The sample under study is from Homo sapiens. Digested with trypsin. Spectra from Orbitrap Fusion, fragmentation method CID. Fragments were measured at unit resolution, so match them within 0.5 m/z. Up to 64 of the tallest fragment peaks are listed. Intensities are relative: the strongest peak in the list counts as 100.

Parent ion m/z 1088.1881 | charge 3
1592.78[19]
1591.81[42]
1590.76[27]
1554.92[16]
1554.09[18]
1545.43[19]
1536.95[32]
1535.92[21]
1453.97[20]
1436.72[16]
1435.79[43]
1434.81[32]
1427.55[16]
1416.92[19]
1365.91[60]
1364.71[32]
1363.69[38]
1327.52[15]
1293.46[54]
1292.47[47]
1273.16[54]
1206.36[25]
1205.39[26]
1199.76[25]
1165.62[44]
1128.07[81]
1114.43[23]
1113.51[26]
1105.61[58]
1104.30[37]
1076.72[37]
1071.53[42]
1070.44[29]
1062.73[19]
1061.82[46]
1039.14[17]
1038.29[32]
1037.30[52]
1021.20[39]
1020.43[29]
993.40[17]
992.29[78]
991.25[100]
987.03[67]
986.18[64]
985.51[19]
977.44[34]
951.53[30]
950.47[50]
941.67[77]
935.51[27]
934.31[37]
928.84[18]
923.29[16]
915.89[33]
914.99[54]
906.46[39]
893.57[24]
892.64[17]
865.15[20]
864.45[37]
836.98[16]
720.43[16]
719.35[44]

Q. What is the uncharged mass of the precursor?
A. Neutral mass: 3261.542 Da; formula: (m/z − 1.00728) × 3.

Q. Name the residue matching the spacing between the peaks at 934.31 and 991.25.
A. A difference of 56.94 is observed; it matches glycine (G), residue mass 57.02.

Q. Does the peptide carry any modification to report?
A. Yes (a TMT 6/10/11-plex tag on the N-terminus, carbamidomethylation on C5, carbamidomethylation on C8 and a TMT 6/10/11-plex tag on K26).

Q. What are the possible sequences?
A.
1. (+229.16)-QGTFC(+57.02)VDC(+57.02)ETYHTAASTLGSQGQTGK(+229.16) (99%)

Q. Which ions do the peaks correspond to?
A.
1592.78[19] unknown
1591.81[42] unknown
1590.76[27] unknown
1554.92[16] unknown
1554.09[18] unknown
1545.43[19] unknown
1536.95[32] unknown
1535.92[21] unknown
1453.97[20] unknown
1436.72[16] unknown
1435.79[43] unknown
1434.81[32] unknown
1427.55[16] b10
1416.92[19] unknown
1365.91[60] unknown
1364.71[32] y12 M+1
1363.69[38] y12
1327.52[15] unknown
1293.46[54] unknown
1292.47[47] y11
1273.16[54] unknown
1206.36[25] y10 M+1
1205.39[26] y10
1199.76[25] unknown
1165.62[44] unknown
1128.07[81] unknown
1114.43[23] unknown
1113.51[26] y19^2+
1105.61[58] unknown
1104.30[37] y9
1076.72[37] unknown
1071.53[42] unknown
1070.44[29] unknown
1062.73[19] unknown
1061.82[46] unknown
1039.14[17] unknown
1038.29[32] b7 M+1
1037.30[52] b7
1021.20[39] unknown
1020.43[29] b16-H2O^2+ or b7-NH3
993.40[17] unknown
992.29[78] y8 M+1
991.25[100] y8
987.03[67] unknown
986.18[64] b15^2+
985.51[19] unknown
977.44[34] unknown
951.53[30] unknown
950.47[50] b14^2+
941.67[77] unknown
935.51[27] y7 M+1
934.31[37] y7
928.84[18] unknown
923.29[16] unknown
915.89[33] unknown
914.99[54] b13^2+
906.46[39] unknown
893.57[24] unknown
892.64[17] unknown
865.15[20] unknown
864.45[37] b12^2+
836.98[16] y15^2+
720.43[16] y5 M+1
719.35[44] y5